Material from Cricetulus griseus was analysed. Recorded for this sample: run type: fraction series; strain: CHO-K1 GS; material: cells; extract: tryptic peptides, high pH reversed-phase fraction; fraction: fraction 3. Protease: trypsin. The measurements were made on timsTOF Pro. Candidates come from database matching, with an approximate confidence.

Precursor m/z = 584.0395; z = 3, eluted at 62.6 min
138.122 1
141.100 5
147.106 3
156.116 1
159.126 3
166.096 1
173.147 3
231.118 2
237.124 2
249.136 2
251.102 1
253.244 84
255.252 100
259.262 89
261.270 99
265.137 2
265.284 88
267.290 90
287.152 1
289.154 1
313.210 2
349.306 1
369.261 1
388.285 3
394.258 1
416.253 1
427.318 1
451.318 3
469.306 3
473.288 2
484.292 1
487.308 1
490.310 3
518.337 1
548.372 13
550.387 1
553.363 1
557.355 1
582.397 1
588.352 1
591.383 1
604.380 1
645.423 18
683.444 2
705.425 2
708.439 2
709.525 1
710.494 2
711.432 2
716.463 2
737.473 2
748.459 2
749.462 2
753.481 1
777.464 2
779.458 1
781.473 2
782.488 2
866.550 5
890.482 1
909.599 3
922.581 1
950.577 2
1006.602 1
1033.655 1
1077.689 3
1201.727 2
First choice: [+304.2071]-K[+304.2071]EAPAPPK[+304.2071]
Confidence: 90%
Mods: a TMTpro tag on the N-terminus, a TMTpro tag on K1 and a TMTpro tag on K8 | Monoisotopic mass: 1749.0970 Da | Precursor mass error: -0.2 ppm | Intensity explained: 7% | Precursor neutral mass: 1749.097 Da
Explained peaks:
- 645.42: y3
- 548.37: y2
- 866.55: b2
- 909.60: a3
- 469.31: b3²⁺
- 451.32: y1
- 716.46: y4
- 369.26: b1²⁺
- 709.53: a1